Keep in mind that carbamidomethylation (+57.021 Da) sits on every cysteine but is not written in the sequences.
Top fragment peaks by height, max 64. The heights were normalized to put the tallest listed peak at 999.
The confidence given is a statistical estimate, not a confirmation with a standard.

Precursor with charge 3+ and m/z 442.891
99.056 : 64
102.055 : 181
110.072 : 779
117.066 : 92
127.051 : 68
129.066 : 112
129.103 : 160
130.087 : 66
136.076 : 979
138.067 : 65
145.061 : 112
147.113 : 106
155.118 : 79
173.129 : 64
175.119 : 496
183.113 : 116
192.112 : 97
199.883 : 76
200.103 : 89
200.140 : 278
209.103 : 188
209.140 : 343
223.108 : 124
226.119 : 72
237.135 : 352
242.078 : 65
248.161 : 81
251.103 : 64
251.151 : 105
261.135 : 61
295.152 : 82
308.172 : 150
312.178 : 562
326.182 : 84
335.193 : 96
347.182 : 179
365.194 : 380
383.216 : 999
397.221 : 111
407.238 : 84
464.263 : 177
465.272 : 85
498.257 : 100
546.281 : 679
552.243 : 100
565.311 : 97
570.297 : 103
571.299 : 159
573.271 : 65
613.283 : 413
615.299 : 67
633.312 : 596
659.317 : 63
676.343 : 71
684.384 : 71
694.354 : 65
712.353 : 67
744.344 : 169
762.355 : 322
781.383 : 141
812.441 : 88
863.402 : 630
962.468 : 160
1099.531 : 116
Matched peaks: 175.119 is y1 | 312.178 is y2 | 383.216 is y3 | 192.112 is y3^2+ | 546.281 is y4 | 633.312 is y5 | 762.355 is y6 | 863.402 is y7 | 962.468 is y8 | 1099.531 is y9 | 365.194 is b3 | 464.263 is b4 | 565.311 is b5 | 694.354 is b6 | 781.383 is b7 | 295.152 is y2-NH3 | 615.299 is y5-H2O | 744.344 is y6-H2O | 347.182 is b3-H2O | 676.343 is b6-H2O | 200.140 is a2 | 209.103 is internal AH | 209.140 is internal HV-CO | 223.108 is internal SY-CO | 237.135 is internal HV | 251.103 is internal SY | 251.151 is internal LH | 102.055 is immonium E | 110.072 is immonium H | 136.076 is immonium Y
Best candidate: NLHVTESYAHR [almost certain]
Mods: none
Formula: C57H87N19O18
Intensity explained: 74%
Bond coverage: 9 of 10
Measured neutral mass: 1325.651 Da
Probably mixed in: DGVDYSTK, 2+, precursor 442.70. Ions: 147.113 is y1 | 248.161 is y2 | 335.193 is y3 | 498.257 is y4 | 613.283 is y5 | 712.353 is y6

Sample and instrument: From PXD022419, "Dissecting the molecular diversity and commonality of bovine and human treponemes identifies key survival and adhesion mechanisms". The sample: organism: Treponema phagedenis; material: cell pellet. Proteolytic enzyme: trypsin. The peptides were measured on Q Exactive.